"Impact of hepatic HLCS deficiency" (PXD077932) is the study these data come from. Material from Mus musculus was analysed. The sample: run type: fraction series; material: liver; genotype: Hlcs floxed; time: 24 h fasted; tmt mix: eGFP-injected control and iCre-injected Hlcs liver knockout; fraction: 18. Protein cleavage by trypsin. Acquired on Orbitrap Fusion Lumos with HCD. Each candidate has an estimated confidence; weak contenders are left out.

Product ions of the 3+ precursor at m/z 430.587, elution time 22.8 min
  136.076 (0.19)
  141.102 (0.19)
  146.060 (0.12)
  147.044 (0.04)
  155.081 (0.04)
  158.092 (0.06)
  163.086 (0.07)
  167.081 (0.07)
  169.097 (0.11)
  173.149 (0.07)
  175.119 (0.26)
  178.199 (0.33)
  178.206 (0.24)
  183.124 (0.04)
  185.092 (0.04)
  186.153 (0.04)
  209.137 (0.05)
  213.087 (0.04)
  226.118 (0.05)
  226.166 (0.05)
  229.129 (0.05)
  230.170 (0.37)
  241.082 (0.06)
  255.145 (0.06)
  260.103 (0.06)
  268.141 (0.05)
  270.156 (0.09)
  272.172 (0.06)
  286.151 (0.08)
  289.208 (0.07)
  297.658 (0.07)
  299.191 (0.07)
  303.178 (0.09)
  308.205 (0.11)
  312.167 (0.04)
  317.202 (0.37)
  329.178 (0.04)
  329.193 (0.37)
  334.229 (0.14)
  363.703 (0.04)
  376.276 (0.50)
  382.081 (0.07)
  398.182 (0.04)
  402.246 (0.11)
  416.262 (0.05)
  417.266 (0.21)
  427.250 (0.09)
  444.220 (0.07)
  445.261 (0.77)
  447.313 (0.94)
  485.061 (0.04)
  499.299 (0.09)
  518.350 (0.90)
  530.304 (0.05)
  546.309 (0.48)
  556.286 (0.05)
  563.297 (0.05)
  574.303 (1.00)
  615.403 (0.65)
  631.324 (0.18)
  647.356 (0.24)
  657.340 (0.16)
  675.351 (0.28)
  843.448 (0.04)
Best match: [TMT6plex]-SQETPAAK[TMT6plex], probability 0.99
Modifications: a TMT 6/10/11-plex tag on the N-terminus and a TMT 6/10/11-plex tag on K8 | Elemental formula: C50[13C]8H98N12[15N]2O18 | Theoretical neutral mass: 1288.7393 Da | Share of listed intensity explained: 65% | Bonds covered: 7 of 7 | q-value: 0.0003 | Organism: Mus musculus | Residues whose order the peaks leave open: none
Ions assigned:
141.102  int. PA-CO
169.097  int. PA
230.170  cleaved tag
289.208  a1+
308.205  y4++
317.202  b1+
376.276  y1+
417.266  a2+
427.250  b2-H2O+
445.261  b2+
447.313  y2+
518.350  y3+
546.309  a3+
574.303  b3+
615.403  y4+
647.356  a4+
657.340  b4-H2O+
675.351  b4+
843.448  b6+